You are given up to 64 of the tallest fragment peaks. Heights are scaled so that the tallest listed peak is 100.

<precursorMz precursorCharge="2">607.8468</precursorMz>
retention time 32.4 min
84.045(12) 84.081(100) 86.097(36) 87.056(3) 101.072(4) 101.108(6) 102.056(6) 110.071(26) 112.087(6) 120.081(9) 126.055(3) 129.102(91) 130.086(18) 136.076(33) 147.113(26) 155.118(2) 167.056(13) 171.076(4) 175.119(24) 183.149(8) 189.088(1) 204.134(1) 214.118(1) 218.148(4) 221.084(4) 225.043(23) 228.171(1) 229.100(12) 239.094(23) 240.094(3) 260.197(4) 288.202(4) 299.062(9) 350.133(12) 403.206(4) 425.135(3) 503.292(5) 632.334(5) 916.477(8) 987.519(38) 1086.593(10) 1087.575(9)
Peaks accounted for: y1+ +R 175.119, y2+ +L 288.202, y4+ +TN 503.292, y5+ +E 632.334, y8+ +GNI 916.477, y9+ +A 987.519, y10+ +V 1086.593, b2+ +KV 228.171, a1+ 101.108, imm E-H2O 84.045, imm K-NH3 84.081, imm L/I 86.097, imm N 87.056, imm E 102.056, imm R-NH3 112.087
Proposed peptides:
1. KVAGNIETNLR - 99%
Modifications: none; Formula: C51H91N17O17; Monoisotopic mass: 1213.6779 Da; Mass error: +1.0 ppm; Backbone bonds with an ion: 7 of 10

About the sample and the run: Organism: Arabidopsis thaliana. Recorded for this sample: strain: Col-0; material: roots; treatment: naphthyl acetic acid; dose: 5 µM; time: 3 days after treatment (17 days growth); medium: 0.3x Murashige and Skoog, 1% sucrose, liquid; extract: anti-GFP co-immunoprecipitation of crosslinked microsomes. Proteolysis: trypsin. Instrument used: Q Exactive.